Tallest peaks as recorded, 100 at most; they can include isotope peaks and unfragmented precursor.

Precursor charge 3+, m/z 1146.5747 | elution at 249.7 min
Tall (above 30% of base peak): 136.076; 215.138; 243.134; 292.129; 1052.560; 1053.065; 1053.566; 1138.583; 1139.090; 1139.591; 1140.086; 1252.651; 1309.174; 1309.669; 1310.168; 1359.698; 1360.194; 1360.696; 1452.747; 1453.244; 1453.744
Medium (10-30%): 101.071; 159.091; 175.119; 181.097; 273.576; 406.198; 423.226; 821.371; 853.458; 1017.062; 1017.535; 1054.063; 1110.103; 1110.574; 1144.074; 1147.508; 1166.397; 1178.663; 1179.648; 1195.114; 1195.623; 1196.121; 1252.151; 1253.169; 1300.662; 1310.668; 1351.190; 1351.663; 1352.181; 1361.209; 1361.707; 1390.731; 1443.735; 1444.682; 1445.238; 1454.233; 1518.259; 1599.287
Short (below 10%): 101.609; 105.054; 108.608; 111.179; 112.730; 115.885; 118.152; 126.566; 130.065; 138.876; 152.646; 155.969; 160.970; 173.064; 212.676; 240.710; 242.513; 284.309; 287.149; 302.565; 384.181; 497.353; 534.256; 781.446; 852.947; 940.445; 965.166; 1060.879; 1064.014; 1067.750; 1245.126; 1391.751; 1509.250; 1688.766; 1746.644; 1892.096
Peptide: LEYQWTNNIGDANTIGTRPDNGLLSLGVSYR, probability 90%
Mods: none; Backbone bonds with an ion: 13 of 30; Neutral mass: 3436.702 Da; Residues whose order the peaks leave open: L1-E2, G10-D11, A12-I15, G16-R18, P19-D20, N21-Y30
Fragment annotation: 101.071 Imm-Q, 136.076 Imm-Y, 159.091 Imm-W, 175.119 y1, 215.138 a2, 243.134 b2, 292.129 internal YQ, 406.198 b3, 534.256 b4, 852.947 y16++, 1052.560 y20++, 1053.065 y20++ isotope, 1053.566 y20++ 2nd isotope, 1054.063 y20++ 3rd isotope, 1064.014 b19-H2O++, 1138.583 y22++, 1139.090 y22++ isotope, 1139.591 y22++ 2nd isotope, 1140.086 y22++ 3rd isotope, 1178.663 y11, 1195.114 y23++, 1195.623 y23++ isotope, 1196.121 y23++ 2nd isotope, 1252.151 y24++, 1252.651 y24++ isotope, 1300.662 y25-NH3++, 1309.174 y25++, 1309.669 y25++ isotope, 1310.168 y25++ 2nd isotope, 1310.668 y25++ 3rd isotope, 1351.190 y26-NH3++, 1359.698 y26++, 1360.194 y26++ isotope, 1360.696 y26++ 2nd isotope, 1361.209 y26++ 3rd isotope, 1390.731 y13, 1443.735 y27-H2O++, 1452.747 y27++, 1453.244 y27++ isotope, 1453.744 y27++ 2nd isotope, 1454.233 y27++ 3rd isotope

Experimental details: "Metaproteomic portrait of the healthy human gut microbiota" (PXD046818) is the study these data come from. Conditions of this sample: organism: human gut metagenome; material: feces; clinical group: healthy. The peptides result from digestion with trypsin. Fragmentation by HCD; spectra measured on orbitrap.